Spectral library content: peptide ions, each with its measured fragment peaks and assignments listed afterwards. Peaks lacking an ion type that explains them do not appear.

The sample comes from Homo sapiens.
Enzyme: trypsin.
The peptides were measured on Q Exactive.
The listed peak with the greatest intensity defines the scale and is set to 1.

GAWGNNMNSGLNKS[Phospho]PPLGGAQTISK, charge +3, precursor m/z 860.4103
[448.280, 0.06] y4
[486.274, 0.06] y10 2+
[534.802, 0.43] y11 2+
[569.315, 0.29] y12-H3PO4 2+
[576.344, 0.04] y5
[583.224, 0.08] b6-NH3
[647.384, 0.03] y6
[704.389, 0.11] y7
[714.273, 0.06] b7-NH3
[761.424, 0.41] y8
[818.954, 0.04] y17-H3PO4 2+
[867.951, 0.05] y17 2+
[874.500, 0.23] y9
[875.975, 0.10] y18-H3PO4 2+
[924.959, 0.05] y18 2+
[941.499, 0.08] y19-H3PO4 2+
[971.553, 0.49] y10
[990.490, 0.13] y19 2+
[998.509, 0.08] y20-H3PO4 2+
[1047.506, 0.08] y20 2+
[1050.586, 0.10] y11-H2O
[1055.528, 0.05] y21-H3PO4 2+
[1068.607, 1.00] y11
[1084.049, 0.35] y22-H3PO4 2+
[1124.526, 0.09] y22-NH3 2+
[1133.043, 0.19] y22 2+
[1137.629, 0.73] y12-H3PO4
[1199.513, 0.08] b12-NH3
[1235.604, 0.07] y12
Confidence in the match: 98%